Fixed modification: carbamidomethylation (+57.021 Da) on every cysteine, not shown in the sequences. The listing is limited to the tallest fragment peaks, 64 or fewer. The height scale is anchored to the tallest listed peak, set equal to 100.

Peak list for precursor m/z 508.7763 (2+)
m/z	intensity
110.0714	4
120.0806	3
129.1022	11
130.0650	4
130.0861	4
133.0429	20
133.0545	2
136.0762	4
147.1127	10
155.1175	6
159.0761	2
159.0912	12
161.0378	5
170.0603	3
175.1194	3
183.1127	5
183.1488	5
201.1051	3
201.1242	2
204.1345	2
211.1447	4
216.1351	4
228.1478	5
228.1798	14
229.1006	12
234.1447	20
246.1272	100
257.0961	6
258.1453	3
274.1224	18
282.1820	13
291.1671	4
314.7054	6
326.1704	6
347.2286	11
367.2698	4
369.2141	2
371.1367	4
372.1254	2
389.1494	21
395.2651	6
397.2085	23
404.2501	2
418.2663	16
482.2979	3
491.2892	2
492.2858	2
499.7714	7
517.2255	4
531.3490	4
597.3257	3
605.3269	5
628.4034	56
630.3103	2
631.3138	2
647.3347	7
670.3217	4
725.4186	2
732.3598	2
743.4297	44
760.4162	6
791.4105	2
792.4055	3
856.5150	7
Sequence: CLDPIAISK (very high)
Molecular formula: C44H77N11O14S
Calculated monoisotopic mass: 1015.5372 Da
Precursor error: +0.8 ppm
Backbone bonds with an ion: 8 of 8
Source protein: Secretory leukocyte peptidase inhibitor (SLPI, A0A3Q2HSY2)
Peak assignments: 129.1022 y_1-H2O | 130.0861 y_1-NH3 | 133.0429 a_1 | 147.1127 y_1 | 183.1488 internal PI-CO | 201.1242 y_4-NH3 2+ | 211.1447 internal PI | 216.1351 y_2-H2O | 234.1447 y_2 | 246.1272 a_2 | 274.1224 b_2 | 282.1820 internal PIA | 314.7054 y_6 2+ | 326.1704 internal LDP | 347.2286 y_3 | 371.1367 b_3-H2O | 389.1494 b_3 | 395.2651 internal PIAI | 397.2085 internal DPIA | 418.2663 y_4 | 482.2979 internal PIAIS | 499.7714 precursor-H2O 2+ | 531.3490 y_5 | 628.4034 y_6 | 670.3217 b_6 | 725.4186 y_7-H2O | 743.4297 y_7 | 856.5150 y_8

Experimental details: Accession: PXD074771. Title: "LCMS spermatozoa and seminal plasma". In terms of species, the sample is from Equus caballus. Recorded for this sample: material: spermatozoa (semen pellet). The digest was prepared with trypsin. The spectra come from Q Exactive HF, and fragmentation was by HCD.